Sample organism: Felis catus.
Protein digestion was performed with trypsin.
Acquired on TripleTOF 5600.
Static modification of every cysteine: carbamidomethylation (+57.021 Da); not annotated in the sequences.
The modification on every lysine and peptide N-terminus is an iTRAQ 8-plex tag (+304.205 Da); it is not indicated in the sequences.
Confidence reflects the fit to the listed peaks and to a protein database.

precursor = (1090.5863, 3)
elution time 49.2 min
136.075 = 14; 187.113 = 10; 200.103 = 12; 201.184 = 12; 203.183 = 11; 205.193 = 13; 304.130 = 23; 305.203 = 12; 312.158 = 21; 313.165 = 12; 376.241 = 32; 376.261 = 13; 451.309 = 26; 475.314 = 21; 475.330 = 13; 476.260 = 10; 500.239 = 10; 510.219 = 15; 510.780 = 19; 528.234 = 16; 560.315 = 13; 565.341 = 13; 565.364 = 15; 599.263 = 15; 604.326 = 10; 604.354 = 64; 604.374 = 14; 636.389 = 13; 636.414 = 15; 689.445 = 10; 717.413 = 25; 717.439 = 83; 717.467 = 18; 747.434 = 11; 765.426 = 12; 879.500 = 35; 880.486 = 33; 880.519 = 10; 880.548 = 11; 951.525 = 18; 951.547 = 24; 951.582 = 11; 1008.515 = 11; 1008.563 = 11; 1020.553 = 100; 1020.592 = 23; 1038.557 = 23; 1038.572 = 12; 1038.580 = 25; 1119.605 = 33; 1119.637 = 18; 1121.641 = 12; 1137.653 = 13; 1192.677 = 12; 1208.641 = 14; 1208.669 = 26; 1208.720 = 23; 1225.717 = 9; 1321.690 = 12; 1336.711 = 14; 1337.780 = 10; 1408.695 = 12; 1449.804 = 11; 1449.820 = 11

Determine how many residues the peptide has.
A total of 25 residues.

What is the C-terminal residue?
Lysine (K)

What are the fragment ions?
451.31: y1 +K
565.36: y2 +N
636.39: y3 +A
765.43: y4 +E
879.50: y5 +N
1008.52: y6 +E
1321.69: y9 +EAL
1408.70: y10 +S
376.24: b1 +A
475.31: b2 +V
604.35: b3 +E
717.44: b4 +I
880.52: b5 +Y
951.55: b6 +A
1038.58: b7 +S
1137.65: b8 +V
1208.67: b9 +A
1336.71: b10 +Q
1449.82: b11 +L
747.43: y4-H2O
1020.55: b7-H2O
1119.64: b8-H2O
689.45: a4
200.10: internal AQ
599.26: internal PVDSEA
136.08: imm Y

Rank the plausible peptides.
* AVEIYASVAQLTPVDSEALENEANK (confident)

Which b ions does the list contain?
b1, b2, b3, b4, b5, b6, b7, b8, b9, b10 and b11.

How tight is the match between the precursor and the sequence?
Calc. m/z 1090.5836, error +2.5 ppm.